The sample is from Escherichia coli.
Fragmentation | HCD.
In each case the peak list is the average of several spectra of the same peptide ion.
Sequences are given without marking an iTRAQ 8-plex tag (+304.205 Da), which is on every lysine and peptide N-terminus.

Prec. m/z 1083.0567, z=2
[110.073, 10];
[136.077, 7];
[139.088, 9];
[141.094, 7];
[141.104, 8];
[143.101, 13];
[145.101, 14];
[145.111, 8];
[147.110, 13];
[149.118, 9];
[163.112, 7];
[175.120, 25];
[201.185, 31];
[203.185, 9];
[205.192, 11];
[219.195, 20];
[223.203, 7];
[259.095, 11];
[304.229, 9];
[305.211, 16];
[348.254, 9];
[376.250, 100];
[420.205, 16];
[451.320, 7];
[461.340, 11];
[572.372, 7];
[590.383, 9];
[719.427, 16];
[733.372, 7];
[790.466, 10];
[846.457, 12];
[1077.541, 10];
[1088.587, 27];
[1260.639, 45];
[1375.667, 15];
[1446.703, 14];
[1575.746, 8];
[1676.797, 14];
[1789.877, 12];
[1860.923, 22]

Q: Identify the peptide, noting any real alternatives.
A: ALTEAN[Deamidated]GDIELAIENMR
Confidence: 99%
Other contenders: -

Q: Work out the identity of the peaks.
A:
175.120 y1
420.205 y3
733.372 y6
846.457 y7
1088.587 y9
1260.639 y11
1375.667 y12
1446.703 y13
1575.746 y14
1676.797 y15
1789.877 y16
376.250 b1
590.383 b3
719.427 b4
790.466 b5
1077.541 b8
572.372 b3-H2O
348.254 a1
461.340 a2
305.211 cleaved tag

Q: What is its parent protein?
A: Elongation factor Ts (tsf, P0A6P1), residues 26 to 42.